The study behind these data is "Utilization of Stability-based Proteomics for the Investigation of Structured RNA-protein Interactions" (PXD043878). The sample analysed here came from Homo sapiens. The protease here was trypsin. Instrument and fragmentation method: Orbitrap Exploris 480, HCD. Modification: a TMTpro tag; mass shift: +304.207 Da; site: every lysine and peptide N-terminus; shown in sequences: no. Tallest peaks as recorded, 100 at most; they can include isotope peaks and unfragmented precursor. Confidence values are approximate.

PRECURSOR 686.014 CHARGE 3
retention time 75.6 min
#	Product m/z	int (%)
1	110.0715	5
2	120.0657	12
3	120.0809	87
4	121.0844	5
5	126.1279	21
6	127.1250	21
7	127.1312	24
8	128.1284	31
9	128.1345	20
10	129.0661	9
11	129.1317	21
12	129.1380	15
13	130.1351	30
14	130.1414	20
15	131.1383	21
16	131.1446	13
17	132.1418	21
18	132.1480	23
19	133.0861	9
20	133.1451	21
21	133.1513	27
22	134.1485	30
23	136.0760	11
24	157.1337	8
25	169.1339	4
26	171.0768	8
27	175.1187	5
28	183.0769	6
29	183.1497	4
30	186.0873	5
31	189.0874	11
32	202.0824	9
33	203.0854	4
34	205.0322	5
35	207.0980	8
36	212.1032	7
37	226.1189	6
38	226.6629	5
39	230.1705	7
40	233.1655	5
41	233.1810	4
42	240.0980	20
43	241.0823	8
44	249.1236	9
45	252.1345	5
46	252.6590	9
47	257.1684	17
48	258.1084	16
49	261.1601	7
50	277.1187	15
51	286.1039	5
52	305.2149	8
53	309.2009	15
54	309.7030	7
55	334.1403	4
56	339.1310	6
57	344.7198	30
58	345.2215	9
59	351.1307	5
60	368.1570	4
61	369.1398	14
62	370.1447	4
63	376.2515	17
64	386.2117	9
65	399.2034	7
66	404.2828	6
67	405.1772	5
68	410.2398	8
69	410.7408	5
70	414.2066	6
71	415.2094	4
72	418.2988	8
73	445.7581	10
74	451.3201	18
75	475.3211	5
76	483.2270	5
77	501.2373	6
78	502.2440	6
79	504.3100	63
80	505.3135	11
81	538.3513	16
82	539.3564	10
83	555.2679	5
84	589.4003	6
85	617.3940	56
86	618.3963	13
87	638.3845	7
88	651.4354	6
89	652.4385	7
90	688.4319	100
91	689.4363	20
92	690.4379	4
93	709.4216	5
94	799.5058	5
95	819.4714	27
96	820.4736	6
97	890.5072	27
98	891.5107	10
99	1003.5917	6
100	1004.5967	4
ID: AQLAMALFEQEQANST [very strong]
PTMs: only the fixed ones
Elemental formula: C82[13C]7H143N21[15N]2O30S
Monoisotopic mass: 2055.0267 Da
Source protein: Chondroitin sulfate glucuronyltransferase (CHPF2, Q9P2E5)
Protein's organism: Homo sapiens
Observed mass: 2055.020 Da
Order not fixed by the main ion series: F8-N14
Peak assignments: {"120.07": "y1", "120.08": "imm F", "121.08": "imm F M+1", "126.13": "reporter", "127.13": "reporter", "127.13": "reporter", "128.13": "reporter", "128.13": "reporter", "129.13": "reporter", "129.14": "reporter", "130.14": "reporter", "130.14": "reporter", "131.14": "reporter", "131.14": "reporter", "132.14": "reporter", "132.15": "reporter", "133.15": "reporter", "133.15": "reporter", "134.15": "reporter", "186.09": "internal AN", "189.09": "y2-H2O", "202.08": "internal NS", "203.09": "internal AM", "207.10": "y2", "233.17": "internal LF-CO", "240.10": "internal EQ-H2O", "249.12": "internal FE-CO", "258.11": "internal EQ", "261.16": "internal LF", "277.12": "internal FE", "305.21": "cleaved tag", "376.25": "b1", "405.18": "internal FEQ", "504.31": "b2", "505.31": "b2 M+1", "589.40": "a3", "617.39": "b3", "618.40": "b3 M+1", "688.43": "b4", "689.44": "b4 M+1", "690.44": "b4 M+2", "819.47": "b5", "820.47": "b5 M+1", "890.51": "b6", "891.51": "b6 M+1", "1003.59": "b7", "1004.60": "b7 M+1"}